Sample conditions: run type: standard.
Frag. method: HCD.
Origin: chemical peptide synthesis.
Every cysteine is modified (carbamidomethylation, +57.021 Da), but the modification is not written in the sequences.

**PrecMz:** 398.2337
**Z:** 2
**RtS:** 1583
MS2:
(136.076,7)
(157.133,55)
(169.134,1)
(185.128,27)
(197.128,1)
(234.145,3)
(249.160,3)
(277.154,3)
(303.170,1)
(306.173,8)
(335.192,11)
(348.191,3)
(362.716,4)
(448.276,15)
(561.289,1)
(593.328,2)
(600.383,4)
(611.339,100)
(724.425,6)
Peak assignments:
* 234.15 = y2 +SK
* 335.19 = y3 +T
* 448.28 = y4 +I
* 611.34 = y5 +Y
* 306.17 = y5++
* 724.43 = y6 +L
* 362.72 = y6++
* 185.13 = b2 +AL
* 348.19 = b3 +Y
* 593.33 = y5-H2O
* 157.13 = a2
* 249.16 = int. LY-CO
* 277.15 = int. LY
* 136.08 = imm(Y)
Assignment: ALYITSK (high)
PTMs: none
Precursor mass error: -1.2 ppm
Cleavages seen: 5 of 6
Precursor neutral mass: 794.453 Da
Order taken from the database: S6-K7